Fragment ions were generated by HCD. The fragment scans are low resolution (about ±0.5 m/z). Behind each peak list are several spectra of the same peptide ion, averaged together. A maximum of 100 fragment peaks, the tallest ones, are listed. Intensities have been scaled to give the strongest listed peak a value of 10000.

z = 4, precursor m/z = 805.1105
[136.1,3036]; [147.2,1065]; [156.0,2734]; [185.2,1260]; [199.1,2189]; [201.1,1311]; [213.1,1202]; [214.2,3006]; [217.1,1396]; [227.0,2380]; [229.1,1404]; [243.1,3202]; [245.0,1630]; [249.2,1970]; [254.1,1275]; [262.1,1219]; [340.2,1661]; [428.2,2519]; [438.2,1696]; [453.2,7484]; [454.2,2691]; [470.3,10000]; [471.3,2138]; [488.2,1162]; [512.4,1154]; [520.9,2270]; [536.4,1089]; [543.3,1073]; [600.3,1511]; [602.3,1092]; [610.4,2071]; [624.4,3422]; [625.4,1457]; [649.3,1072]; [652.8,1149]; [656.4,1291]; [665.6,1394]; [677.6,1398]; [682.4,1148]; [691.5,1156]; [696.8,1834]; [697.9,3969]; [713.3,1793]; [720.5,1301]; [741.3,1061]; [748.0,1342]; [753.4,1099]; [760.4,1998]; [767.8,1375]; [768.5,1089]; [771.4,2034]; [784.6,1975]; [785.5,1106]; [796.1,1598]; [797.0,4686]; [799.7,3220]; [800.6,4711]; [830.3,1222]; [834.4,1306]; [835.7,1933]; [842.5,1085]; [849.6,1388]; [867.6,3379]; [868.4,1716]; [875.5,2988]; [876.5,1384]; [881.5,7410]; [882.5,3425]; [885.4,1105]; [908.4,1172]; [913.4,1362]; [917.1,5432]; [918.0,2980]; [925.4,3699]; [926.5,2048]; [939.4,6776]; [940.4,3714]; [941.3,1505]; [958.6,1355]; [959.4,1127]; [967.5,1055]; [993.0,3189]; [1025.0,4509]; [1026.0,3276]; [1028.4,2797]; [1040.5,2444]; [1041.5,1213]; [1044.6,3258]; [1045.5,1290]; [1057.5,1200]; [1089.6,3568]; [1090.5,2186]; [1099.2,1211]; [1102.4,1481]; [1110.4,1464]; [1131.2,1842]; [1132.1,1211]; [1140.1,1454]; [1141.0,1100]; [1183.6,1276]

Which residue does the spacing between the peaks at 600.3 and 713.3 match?
Taking the difference yields 113.0, in agreement with leucine or isoleucine (L/I), residue mass 113.1.

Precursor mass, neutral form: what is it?
It comes to 3216.413 Da, via (m/z − 1.00728) × 4.

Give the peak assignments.
mz,ion
136.1,Y immonium
156.0,y1
243.1,y2
254.1,b2
453.2,y4
454.2,y4 13C
470.3,y8^2
512.4,b4
520.9,y9^2
600.3,y5
624.4,b12^2
682.4,b6
697.9,b13^2
713.3,y6
753.4,b7
771.4,b14^2
799.7,b15^2
842.5,y7
881.5,b16^2
917.1,b17^2
925.4,b9
926.5,b9 13C
939.4,y8
940.4,y8 13C
967.5,b18^2
1025.0,b19^2
1040.5,y9
1041.5,y9 13C
1089.6,b20^2
1110.4,b11
1140.1,b21^2

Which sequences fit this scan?
#1 RPEEIGAGDQGHM[Oxidation]FGYATDETPELM[Oxidation]PLSH | 99%

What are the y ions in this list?
y1, y2, y4, y5, y6, y7, y8 and y9.